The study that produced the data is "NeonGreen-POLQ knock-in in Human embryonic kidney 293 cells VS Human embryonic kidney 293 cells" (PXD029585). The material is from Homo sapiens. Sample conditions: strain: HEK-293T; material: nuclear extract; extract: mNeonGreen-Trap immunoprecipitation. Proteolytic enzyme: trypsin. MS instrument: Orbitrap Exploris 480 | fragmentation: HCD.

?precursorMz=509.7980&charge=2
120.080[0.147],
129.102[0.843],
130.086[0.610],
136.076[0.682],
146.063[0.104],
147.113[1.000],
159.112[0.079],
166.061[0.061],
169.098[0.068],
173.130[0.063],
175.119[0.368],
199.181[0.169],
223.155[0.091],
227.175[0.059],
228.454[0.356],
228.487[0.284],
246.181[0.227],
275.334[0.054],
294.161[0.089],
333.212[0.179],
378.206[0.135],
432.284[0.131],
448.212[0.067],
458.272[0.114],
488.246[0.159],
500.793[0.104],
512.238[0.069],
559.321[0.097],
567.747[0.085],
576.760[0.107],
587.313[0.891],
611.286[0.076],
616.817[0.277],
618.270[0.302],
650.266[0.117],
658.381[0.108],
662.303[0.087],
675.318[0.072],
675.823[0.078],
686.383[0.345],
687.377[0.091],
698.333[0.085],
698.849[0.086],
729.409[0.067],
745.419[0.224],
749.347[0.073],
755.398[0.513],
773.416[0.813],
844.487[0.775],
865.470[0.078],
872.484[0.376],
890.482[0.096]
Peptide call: RTSIEVSVK
Reliability: 99%
Molecular formula: C43H79N13O15
Calculated monoisotopic mass: 1017.5819 Da
Error: -0.4 ppm
Matched intensity: 61%
Cleavages seen: 5 of 8
Neutral mass: 1017.581 Da
Residues the ladder does not order: R1-I4
Fragment ions: [(147.113, "y1"), (587.313, "b5"), (129.102, "y1-H2O"), (773.416, "b7"), (844.487, "a8"), (130.086, "y1-NH3"), (755.398, "b7-H2O"), (872.484, "b8"), (686.383, "b6"), (246.181, "y2"), (745.419, "a7"), (333.212, "y3"), (378.206, "b7-H2O++"), (432.284, "y4"), (458.272, "b4"), (500.793, "prec-H2O++"), (559.321, "a5"), (294.161, "b5++")]